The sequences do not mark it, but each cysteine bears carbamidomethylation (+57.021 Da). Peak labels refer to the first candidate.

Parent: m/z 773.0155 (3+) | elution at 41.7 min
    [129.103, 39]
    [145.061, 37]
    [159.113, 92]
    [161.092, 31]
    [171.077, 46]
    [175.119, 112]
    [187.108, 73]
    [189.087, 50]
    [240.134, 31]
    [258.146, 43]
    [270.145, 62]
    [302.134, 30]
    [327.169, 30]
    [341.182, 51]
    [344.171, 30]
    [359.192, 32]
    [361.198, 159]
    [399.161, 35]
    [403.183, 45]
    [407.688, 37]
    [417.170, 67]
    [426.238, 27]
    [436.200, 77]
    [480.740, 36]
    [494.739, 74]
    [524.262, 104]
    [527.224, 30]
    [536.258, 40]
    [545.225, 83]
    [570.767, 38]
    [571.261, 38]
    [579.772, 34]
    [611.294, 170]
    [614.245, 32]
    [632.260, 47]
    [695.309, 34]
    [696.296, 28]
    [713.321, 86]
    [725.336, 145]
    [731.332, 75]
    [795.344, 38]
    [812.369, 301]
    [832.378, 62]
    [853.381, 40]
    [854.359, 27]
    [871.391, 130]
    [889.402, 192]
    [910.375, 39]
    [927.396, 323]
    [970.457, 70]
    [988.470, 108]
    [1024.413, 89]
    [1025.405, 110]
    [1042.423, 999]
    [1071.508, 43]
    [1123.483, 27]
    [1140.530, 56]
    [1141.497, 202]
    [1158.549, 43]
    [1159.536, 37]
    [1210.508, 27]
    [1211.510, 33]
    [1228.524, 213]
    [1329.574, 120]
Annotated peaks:
175.119,y1 +R
361.198,y2 +W
524.262,y3 +Y
611.294,y4 +S
725.336,y5 +N
812.369,y6 +S
927.396,y7 +D
1042.423,y8 +D
1141.497,y9 +V
1228.524,y10 +S
1329.574,y11 +T
145.061,b2 +SG
417.170,b5 +SGQ
632.260,b7 +QS
731.332,b8 +V
832.378,b9 +T
889.402,b10 +G
988.470,b11 +V
344.171,y2-NH3
795.344,y6-NH3
910.375,y7-NH3
1024.413,y8-H2O
1025.405,y8-NH3
1123.483,y9-H2O
1210.508,y10-H2O
399.161,b5-H2O
527.224,b6-H2O
713.321,b8-H2O
871.391,b10-H2O
970.457,b11-H2O
1071.508,b12-H2O
1158.549,b13-H2O
159.113,SV-CO internal
161.092,TS-CO internal
171.077,TS-H2O internal
187.108,SV internal
189.087,TS internal
240.134,VTG-H2O internal
258.146,VTG internal
302.134,SVD internal
359.192,TGVT internal
403.183,TSVD internal
1211.510,y10-H2O isotope
Possible peptides:
* SGSGQQSVTGVTSVDDSNSYWR: 99%
Modifications: none
Molecular formula: C95H145N29O39
Theoretical neutral mass: 2316.0254 Da
Protein: Stromal cell-derived factor 2 (SDF2, Q99470)
Taxon: Homo sapiens
Measured neutral mass: 2316.025 Da
Order taken from the database: S1-G2, S3-Q5, Q6-S7

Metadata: The origin of the sample is Homo sapiens. Fragmentation used: HCD.